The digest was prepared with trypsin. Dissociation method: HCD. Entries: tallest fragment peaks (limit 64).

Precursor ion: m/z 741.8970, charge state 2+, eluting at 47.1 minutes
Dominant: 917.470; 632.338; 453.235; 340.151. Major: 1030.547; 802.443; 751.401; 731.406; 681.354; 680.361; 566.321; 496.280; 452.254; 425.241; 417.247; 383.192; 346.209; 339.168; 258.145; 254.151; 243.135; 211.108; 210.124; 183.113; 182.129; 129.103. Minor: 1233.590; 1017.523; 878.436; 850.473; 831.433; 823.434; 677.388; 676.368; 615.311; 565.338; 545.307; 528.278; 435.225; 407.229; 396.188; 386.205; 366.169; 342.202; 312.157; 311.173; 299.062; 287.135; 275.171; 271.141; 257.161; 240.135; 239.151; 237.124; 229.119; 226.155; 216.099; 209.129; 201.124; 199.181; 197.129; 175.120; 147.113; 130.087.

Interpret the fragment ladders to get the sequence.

Precursor m/z 741.8970, charge 2+, neutral mass 1481.779 Da.

y ladder as read from the C-terminus, with water plus a proton (19.018) as the base:
y1 147.113: +128.095 = K
y2 275.171: +128.058 = Q
y3 346.209: +71.038 = A
y4 417.247: +71.038 = A
y5 545.307: +128.060 = Q
y6 632.338: +87.031 = S
y7 731.406: +99.068 = V
y8 802.443: +71.037 = A
y9 917.470: +115.027 = D
y10 1030.547: +113.077 = L/I
Interval from the last y ion to the full peptide (MH+): 452.24 = a gap, not read here

b series read N-terminus first; origin at a proton (1.007):
b ion 211.108: +210.101 = a gap, not read here
b ion 340.151: +129.043 = E
b ion 453.235: +113.084 = L/I
b ion 566.321: +113.086 = L/I

From these steps alone: <gap 210.101>ELLDAVSQAAQK. Any L could be I.

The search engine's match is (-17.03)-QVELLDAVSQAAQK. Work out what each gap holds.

Gap 210.101 -> (-17.03)-QV (210.100)
Its calculated mass is 1481.773 Da, and the precursor gives 1481.779.

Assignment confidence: 0.99
Assigned peaks: [(147.113, "y1"), (275.171, "y2"), (346.209, "y3"), (417.247, "y4"), (545.307, "y5"), (632.338, "y6"), (731.406, "y7"), (802.443, "y8"), (917.470, "y9"), (1030.547, "y10"), (211.108, "b2"), (340.151, "b3"), (453.235, "b4"), (566.321, "b5"), (129.103, "y1-H2O"), (130.087, "y1-NH3"), (257.161, "y2-H2O"), (258.145, "y2-NH3"), (528.278, "y5-NH3"), (615.311, "y6-NH3"), (435.225, "b4-H2O"), (183.113, "a2"), (312.157, "a3"), (425.241, "a4"), (201.124, "VE-CO internal"), (216.099, "SQ internal"), (229.119, "VE internal"), (243.135, "EL internal"), (271.141, "QAA internal"), (287.135, "SQA internal"), (342.202, "VEL internal"), (386.205, "AVSQ internal")]